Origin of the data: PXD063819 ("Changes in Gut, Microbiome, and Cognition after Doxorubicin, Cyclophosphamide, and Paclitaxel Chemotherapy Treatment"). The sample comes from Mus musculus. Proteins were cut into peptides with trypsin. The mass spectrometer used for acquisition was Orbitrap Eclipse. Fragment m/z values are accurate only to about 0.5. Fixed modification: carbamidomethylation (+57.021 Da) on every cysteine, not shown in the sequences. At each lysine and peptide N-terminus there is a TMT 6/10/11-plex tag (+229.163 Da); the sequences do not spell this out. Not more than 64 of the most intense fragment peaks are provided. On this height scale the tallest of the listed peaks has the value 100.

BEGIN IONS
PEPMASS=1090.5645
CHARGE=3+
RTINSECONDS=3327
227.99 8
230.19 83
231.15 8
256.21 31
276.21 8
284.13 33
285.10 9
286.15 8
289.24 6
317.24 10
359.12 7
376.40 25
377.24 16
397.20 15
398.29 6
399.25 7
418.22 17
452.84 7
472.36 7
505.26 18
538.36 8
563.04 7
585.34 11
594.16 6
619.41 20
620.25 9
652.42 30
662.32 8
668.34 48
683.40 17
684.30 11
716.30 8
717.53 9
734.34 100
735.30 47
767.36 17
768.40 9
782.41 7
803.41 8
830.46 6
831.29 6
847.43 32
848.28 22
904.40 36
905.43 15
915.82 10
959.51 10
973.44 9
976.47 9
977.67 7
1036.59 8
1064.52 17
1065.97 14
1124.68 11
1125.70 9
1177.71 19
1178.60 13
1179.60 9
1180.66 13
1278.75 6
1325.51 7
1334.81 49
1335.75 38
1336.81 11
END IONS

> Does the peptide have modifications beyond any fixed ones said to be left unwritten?
The answer is no.

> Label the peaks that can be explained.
{"376.40": "y1 +K", "652.42": "y3 +FE", "767.36": "y4 +D", "1124.68": "y5 +K", "563.04": "y5²⁺", "1334.81": "y7 +PI", "717.53": "y8²⁺ +V", "915.82": "y11²⁺ +PWI", "973.44": "y12²⁺ +D", "317.24": "b1 +S", "418.22": "b2 +T", "734.34": "b5 +SND", "847.43": "b6 +L", "904.40": "b7 +G", "452.84": "b7²⁺", "1064.52": "b8 +C", "1325.51": "b10 +TC", "716.30": "b5-H2O", "830.46": "b6-NH3", "959.51": "b15-H2O²⁺", "289.24": "a1", "505.26": "b3 or y2", "619.41": "b4 or y6²⁺", "735.30": "b5 M+1", "768.40": "y4 M+1", "848.28": "b6 M+1", "905.43": "b7 M+1", "1125.70": "y5 M+1", "1335.75": "y7 M+1"}

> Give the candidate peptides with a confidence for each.
STSNDLGCTCDPWIVPIKDFEK [99%]